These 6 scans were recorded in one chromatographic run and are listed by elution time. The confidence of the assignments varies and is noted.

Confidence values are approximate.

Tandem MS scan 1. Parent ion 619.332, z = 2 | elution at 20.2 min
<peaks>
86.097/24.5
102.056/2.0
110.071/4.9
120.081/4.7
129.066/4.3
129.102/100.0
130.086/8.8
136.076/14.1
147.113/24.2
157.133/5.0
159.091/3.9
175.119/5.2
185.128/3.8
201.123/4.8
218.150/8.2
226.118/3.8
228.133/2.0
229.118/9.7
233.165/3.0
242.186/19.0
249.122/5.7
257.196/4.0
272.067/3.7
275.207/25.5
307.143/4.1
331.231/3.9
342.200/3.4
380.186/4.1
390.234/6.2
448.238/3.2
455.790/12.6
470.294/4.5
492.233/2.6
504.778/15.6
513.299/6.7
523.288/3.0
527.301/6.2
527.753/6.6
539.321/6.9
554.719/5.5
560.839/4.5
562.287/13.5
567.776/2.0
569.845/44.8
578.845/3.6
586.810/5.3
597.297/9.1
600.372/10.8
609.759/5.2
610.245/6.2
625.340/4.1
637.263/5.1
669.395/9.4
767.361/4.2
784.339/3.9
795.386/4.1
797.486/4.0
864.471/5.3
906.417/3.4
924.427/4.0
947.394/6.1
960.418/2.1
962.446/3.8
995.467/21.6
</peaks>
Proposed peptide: LKAEYDADIAK isolated at M+1
Estimated confidence: firm, 99%
Formula: C55H89N13O19
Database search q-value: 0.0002
Protein match: threonine--tRNA ligase (PSYICH_LOCUS6864, A0A9P0CRA3)
Peaks accounted for: 86.097 (imm(L/I)), 102.056 (imm(E)), 129.102 (y1-H2O), 130.086 (y1-NH3), 136.076 (imm(Y)), 147.113 (y1), 201.123 (y2-NH3), 218.150 (y2), 242.186 (b2), 331.231 (y3), 562.287 (y10²⁺), 795.386 (y7), 906.417 (b8), 924.427 (y8), 995.467 (y9)

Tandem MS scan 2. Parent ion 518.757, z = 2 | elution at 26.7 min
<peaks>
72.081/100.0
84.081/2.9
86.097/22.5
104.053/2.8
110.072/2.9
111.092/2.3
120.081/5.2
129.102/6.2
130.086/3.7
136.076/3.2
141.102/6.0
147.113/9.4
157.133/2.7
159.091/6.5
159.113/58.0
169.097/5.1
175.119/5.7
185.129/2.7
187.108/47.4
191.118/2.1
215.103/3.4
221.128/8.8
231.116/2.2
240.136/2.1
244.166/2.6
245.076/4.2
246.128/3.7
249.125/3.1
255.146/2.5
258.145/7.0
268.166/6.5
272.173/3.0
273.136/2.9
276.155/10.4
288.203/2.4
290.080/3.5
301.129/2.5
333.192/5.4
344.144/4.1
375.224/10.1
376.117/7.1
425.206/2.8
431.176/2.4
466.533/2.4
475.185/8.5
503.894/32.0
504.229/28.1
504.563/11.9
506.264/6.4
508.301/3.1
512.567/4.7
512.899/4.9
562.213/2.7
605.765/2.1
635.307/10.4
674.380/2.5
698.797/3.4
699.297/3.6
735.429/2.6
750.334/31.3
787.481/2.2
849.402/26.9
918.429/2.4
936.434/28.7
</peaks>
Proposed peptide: VSVDEMVEK isolated at M+1
Estimated confidence: firm, 99%
Formula: C43H74N10O17S
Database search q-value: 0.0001
Protein match: Elongation factor 1-beta (PSYICH_LOCUS2090, A0A9P0CE77)
Peaks accounted for: 72.081 (imm(V)), 84.081 (imm(K-NH3)), 104.053 (imm(M)), 129.102 (y1-H2O), 130.086 (y1-NH3), 147.113 (y1), 159.113 (a2), 169.097 (b2-H2O), 187.108 (b2), 215.103 (int(VD)), 231.116 (int(MV)), 245.076 (int(DE)), 258.145 (y2-H2O), 268.166 (b3-H2O), 276.155 (y2), 344.144 (int(VDE)), 375.224 (y3), 376.117 (int(DEM)), 425.206 (y7²⁺), 431.176 (int(SVDE)), 475.185 (int(VDEM)), 506.264 (y4), 635.307 (y5), 750.334 (y6), 849.402 (y7), 918.429 (y8-H2O), 936.434 (y8)

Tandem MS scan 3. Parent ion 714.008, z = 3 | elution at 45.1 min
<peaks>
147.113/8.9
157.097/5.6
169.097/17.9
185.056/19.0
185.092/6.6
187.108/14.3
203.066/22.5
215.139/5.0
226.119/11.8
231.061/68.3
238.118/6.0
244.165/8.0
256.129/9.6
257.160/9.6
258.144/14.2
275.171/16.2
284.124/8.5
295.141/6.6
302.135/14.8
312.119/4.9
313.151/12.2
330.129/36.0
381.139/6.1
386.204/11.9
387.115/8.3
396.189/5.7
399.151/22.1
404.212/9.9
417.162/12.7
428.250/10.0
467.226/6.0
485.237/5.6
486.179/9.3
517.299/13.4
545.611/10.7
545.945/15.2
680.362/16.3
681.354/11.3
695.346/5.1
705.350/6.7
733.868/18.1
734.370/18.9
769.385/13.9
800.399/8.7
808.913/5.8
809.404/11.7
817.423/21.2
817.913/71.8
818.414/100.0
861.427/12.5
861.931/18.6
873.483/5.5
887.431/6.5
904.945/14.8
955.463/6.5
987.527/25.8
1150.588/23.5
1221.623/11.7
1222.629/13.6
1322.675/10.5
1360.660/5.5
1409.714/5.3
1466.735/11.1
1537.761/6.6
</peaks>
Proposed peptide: DDVSSPAGSTAYGLHYLEQK isolated at M+2
Estimated confidence: firm, 99%
Formula: C93H140N24O34
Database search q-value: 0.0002
Protein match: Pyrroline-5-carboxylate reductase (PSYICH_LOCUS8527, A0A9P0GCL4)
Peaks accounted for: 147.113 (y1), 157.097 (int(SP-CO)), 169.097 (int(PA)), 185.092 (int(SP)), 187.108 (int(VS)), 203.066 (a2), 226.119 (int(PAG)), 231.061 (b2), 238.118 (int(SPA-H2O)), 256.129 (int(SPA)), 257.160 (y2-H2O), 258.144 (y2-NH3), 275.171 (y2), 302.135 (a3), 312.119 (b3-H2O), 313.151 (int(SPAG)), 330.129 (b3), 386.204 (y3-H2O), 399.151 (b4-H2O), 404.212 (y3), 417.162 (b4), 485.237 (int(PAGSTA)), 486.179 (b5-H2O), 517.299 (y4), 680.362 (y5), 705.350 (y12²⁺), 733.868 (y13²⁺), 734.370 (y13²⁺ isotope), 769.385 (y14²⁺), 800.399 (y6-NH3), 808.913 (y15-H2O²⁺), 809.404 (y15-NH3²⁺), 817.423 (y6), 817.913 (y15²⁺), 818.414 (y15²⁺ isotope), 861.427 (y16²⁺), 861.931 (y16²⁺ isotope), 904.945 (y17²⁺), 987.527 (y8), 1150.588 (y9), 1221.623 (y10), 1222.629 (y10 isotope), 1322.675 (y11), 1409.714 (y12), 1466.735 (y13), 1537.761 (y14)

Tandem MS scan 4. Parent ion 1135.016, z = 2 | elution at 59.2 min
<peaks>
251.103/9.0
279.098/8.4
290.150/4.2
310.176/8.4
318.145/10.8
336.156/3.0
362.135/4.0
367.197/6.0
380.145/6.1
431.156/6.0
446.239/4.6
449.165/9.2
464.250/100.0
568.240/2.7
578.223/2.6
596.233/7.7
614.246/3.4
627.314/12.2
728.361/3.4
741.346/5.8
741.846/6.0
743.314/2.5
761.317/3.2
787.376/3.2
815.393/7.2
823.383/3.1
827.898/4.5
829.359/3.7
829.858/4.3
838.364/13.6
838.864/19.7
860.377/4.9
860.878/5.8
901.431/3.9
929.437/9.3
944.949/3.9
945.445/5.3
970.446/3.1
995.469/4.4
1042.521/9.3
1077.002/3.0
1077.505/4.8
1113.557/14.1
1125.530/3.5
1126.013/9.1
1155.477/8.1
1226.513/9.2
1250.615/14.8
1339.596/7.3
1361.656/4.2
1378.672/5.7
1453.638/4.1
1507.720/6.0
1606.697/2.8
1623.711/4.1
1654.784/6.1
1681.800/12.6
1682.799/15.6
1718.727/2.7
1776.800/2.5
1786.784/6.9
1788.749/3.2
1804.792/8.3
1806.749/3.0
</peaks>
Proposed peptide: DYTSFFEQHALNSTYPGYK isolated at M+1
Estimated confidence: firm, 99%
Formula: C105H142N24O33
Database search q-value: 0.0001
Protein match: Zasp-like motif domain-containing protein (PSYICH_LOCUS12608, A0A9P0GDG0)
Peaks accounted for: 251.103 (a2), 279.098 (b2), 310.176 (y2), 318.145 (int(YPG)), 336.156 (int(TSF)), 362.135 (b3-H2O), 367.197 (y3), 380.145 (b3), 446.239 (y4-H2O), 449.165 (b4-H2O), 464.250 (y4), 596.233 (b5-H2O), 614.246 (b5), 627.314 (y5), 728.361 (y6), 761.317 (b6), 815.393 (y7), 827.898 (y14²⁺), 901.431 (y15²⁺), 929.437 (y8), 944.949 (y16²⁺), 945.445 (y16²⁺ isotope), 995.469 (y17²⁺), 1042.521 (y9), 1077.002 (y18²⁺), 1077.505 (y18²⁺ isotope), 1113.557 (y10), 1126.013 (p-NH3²⁺), 1155.477 (b9), 1226.513 (b10), 1250.615 (y11), 1339.596 (b11), 1361.656 (y12-NH3), 1378.672 (y12), 1453.638 (b12), 1507.720 (y13), 1623.711 (b14-H2O), 1654.784 (y14), 1786.784 (b15-H2O), 1804.792 (b15)

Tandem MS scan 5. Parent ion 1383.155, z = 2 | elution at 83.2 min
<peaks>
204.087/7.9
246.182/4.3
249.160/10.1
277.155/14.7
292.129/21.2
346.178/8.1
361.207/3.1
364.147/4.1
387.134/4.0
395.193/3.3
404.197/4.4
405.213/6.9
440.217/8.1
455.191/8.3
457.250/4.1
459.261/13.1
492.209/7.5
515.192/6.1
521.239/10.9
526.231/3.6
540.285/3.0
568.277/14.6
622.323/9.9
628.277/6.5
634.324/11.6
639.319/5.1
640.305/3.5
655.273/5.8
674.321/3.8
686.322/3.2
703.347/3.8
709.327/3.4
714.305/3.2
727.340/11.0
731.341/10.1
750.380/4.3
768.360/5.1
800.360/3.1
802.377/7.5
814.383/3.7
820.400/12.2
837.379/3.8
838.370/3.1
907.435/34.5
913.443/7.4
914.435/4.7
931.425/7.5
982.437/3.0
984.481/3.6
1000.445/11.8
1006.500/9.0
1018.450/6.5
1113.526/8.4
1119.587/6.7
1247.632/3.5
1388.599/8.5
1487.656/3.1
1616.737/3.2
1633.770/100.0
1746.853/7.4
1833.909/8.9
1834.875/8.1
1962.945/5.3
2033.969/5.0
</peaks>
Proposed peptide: YLYQYAESIPC[Carbamidomethyl]EQLVSWLC[Carbamidomethyl]DVK isolated at M+1
Estimated confidence: firm, 99%
Formula: C126H186N28O38S2
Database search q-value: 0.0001
Protein match: Proteasome subunit alpha type (PSYICH_LOCUS15037, A0A9P0D806)
Peaks accounted for: 246.182 (y2), 249.160 (a2), 277.155 (b2), 292.129 (int(YQ)), 361.207 (y3), 387.134 (int(PC[Carbamidomethyl]E)), 405.213 (int(LYQ)), 440.217 (b3), 455.191 (int(YQY)), 492.209 (int(QYAE)), 515.192 (int(PC[Carbamidomethyl]EQ)), 521.239 (y4), 526.231 (int(YQYA)), 540.285 (a4), 568.277 (b4), 628.277 (int(PC[Carbamidomethyl]EQL)), 634.324 (y5), 703.347 (a5), 714.305 (b5-NH3), 727.340 (int(PC[Carbamidomethyl]EQLV)), 731.341 (b5), 802.377 (b6), 820.400 (y6), 907.435 (y7), 931.425 (b7), 1000.445 (b8-H2O), 1006.500 (y8), 1018.450 (b8), 1113.526 (b9-H2O), 1119.587 (y9), 1247.632 (y10), 1616.737 (y13-NH3), 1633.770 (y13), 1746.853 (y14), 1962.945 (y16), 2033.969 (y17)

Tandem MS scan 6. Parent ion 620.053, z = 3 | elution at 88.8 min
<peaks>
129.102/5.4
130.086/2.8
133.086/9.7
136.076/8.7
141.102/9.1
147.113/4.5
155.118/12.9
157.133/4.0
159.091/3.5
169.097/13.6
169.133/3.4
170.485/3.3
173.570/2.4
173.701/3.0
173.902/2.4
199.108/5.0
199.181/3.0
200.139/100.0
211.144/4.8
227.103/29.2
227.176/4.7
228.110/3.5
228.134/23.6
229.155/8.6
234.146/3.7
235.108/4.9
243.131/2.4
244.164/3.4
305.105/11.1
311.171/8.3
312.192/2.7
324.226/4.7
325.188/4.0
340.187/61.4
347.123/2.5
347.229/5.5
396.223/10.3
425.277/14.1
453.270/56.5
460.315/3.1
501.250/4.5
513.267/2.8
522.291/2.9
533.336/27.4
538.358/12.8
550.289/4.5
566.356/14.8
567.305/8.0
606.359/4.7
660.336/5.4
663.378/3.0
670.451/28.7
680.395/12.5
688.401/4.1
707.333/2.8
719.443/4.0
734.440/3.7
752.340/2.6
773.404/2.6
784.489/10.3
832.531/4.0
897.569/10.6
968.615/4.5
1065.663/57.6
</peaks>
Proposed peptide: [Carbamidomethyl]-GIPELLIPALNPLILSK
Estimated confidence: fair, 70%
Peaks accounted for: 129.102 (y1-H2O), 130.086 (y1-NH3), 141.102 (int(PA-CO)), 147.113 (y1), 169.097 (int(PA)), 199.108 (int(PE-CO)), 199.181 (int(LL-CO)), 200.139 (a2), 211.144 (int(IP)), 227.103 (int(PE)), 227.176 (int(LL)), 228.134 (b2), 234.146 (y2), 243.131 (int(EL)), 324.226 (int(LIP)), 325.188 (b3), 340.187 (int(IPE)), 347.229 (y3), 396.223 (int(PALN)), 453.270 (int(IPEL)), 460.315 (y4), 533.336 (y10²⁺), 566.356 (int(PELLI)), 567.305 (b5), 606.359 (int(PALNPL)), 670.451 (y6), 680.395 (b6), 784.489 (y7), 897.569 (y8), 968.615 (y9), 1065.663 (y10)

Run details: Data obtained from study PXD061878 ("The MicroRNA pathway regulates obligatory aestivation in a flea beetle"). Derived from Psylliodes chrysocephalus. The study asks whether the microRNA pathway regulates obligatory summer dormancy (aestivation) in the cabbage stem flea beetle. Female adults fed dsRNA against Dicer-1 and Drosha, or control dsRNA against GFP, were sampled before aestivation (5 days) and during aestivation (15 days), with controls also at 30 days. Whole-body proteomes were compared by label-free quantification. Sample conditions: material: whole body, adult females (pool of 4). Proteolytic enzyme: trypsin. Note that the data were acquired on Q Exactive with HCD fragmentation.